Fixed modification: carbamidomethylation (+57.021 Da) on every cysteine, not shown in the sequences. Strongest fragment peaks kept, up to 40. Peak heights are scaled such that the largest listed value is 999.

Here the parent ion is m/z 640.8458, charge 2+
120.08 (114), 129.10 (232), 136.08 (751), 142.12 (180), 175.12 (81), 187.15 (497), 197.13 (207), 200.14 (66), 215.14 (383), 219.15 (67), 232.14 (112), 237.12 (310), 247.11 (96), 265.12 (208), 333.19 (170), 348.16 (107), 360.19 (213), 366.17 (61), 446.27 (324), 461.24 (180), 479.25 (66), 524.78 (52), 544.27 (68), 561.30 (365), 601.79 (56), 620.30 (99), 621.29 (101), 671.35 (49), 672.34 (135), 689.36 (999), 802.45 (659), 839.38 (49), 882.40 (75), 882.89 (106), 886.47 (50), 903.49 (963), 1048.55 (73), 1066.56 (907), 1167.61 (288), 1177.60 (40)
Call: ITYTIQDITGR
Certainty: confident
Modifications: none
Monoisotopic mass: 1279.6772 Da
Precursor mass error: -0.1 ppm
Protein: Replication protein A 32 kDa subunit-like (LOC113498958, A0A7E5W334)
Protein positions: 80-90
Precursor neutral mass: 1279.677 Da
Fragment matches: Imm-Y = 136.08, y1 = 175.12, a2 = 187.15, b2-H2O = 197.13, b2 = 215.14, y2 = 232.14, int(TY-CO) = 237.12, int(TY-H2O) = 247.11, int(TY) = 265.12, y3 = 333.19, int(TYT-H2O) = 348.16, b3-H2O = 360.19, int(TYT) = 366.17, y4 = 446.27, b4-H2O = 461.24, b4 = 479.25, y9-H2O++ = 524.78, y5-NH3 = 544.27, y5 = 561.30, y6-H2O = 671.35, y6-NH3 = 672.34, y6 = 689.36, y7 = 802.45, y8-NH3 = 886.47, y8 = 903.49, y9-H2O = 1048.55, y9 = 1066.56, y10 = 1167.61

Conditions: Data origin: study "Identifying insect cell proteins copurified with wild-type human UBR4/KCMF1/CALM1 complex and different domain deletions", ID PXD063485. The specimen is from Trichoplusia ni. Experimental condition: strain: High Five cells; material: purified recombinant human UBR4/KCMF1/CALM1 complex with copurified insect proteins; extract: HisTrap affinity and size-exclusion purification. Digestion of the proteins employed trypsin. MS instrument: Orbitrap Exploris 480 | fragmentation: HCD.